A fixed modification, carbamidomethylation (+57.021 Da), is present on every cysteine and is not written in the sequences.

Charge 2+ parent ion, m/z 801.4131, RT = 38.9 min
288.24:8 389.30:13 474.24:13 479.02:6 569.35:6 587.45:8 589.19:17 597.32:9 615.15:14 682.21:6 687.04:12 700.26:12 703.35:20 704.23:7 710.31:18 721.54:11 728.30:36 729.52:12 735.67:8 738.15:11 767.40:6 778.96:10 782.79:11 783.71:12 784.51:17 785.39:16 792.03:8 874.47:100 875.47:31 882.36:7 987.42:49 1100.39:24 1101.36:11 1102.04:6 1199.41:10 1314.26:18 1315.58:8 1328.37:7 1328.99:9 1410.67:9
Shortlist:
  LCDILLGNNWDIR - 0.99
Modified residues: only the fixed ones; Formula: C70H112N20O21S; Precursor mass error: +5.3 ppm; Share of listed intensity explained: 71%; Bond coverage: 9 of 12; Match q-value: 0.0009; Source protein: Trypanothione synthetase, putative (30M24.395, Q586P2); Protein positions: 482-494; Protein's organism: Trypanosoma brucei; Observed mass: 1600.812 Da
Identified fragments: 288.24 y2 | 589.19 y4 | 703.35 y5 | 874.47 y7 | 987.42 y8 | 1100.39 y9 | 1328.37 y11 | 389.30 b3 | 615.15 b5 | 728.30 b6 | 1199.41 b10 | 735.67 y12-H2O++ | 597.32 b5-H2O | 710.31 b6-H2O | 767.40 b7-H2O | 882.36 b8-NH3 | 1410.67 b12-NH3 | 474.24 a4 | 587.45 a5 | 700.26 a6 | 704.23 y5 M+1 | 875.47 y7 M+1 | 1101.36 y9 M+1

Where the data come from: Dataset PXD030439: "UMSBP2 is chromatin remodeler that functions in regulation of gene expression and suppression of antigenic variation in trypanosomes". Sample origin: Trypanosoma brucei. The study examines whether the Trypanosoma brucei zinc-finger protein UMSBP2 acts as a chromatin remodeler. Proteins binding UMSBP2 were captured from cell lysate on an affinity column carrying UMSBP2, eluted with high salt, separated by SDS-PAGE, and gel bands were identified by LC-MS/MS. Experimental condition: material: cell lysate; treatment: affinity pull-down with TbUMSBP2 bait; extract: high-salt eluate, SDS-PAGE gel band, tryptic digest. The proteins underwent trypsin digestion. Fragmentation by CID; spectra measured on LTQ Orbitrap. Fragment tolerance: 0.5 m/z.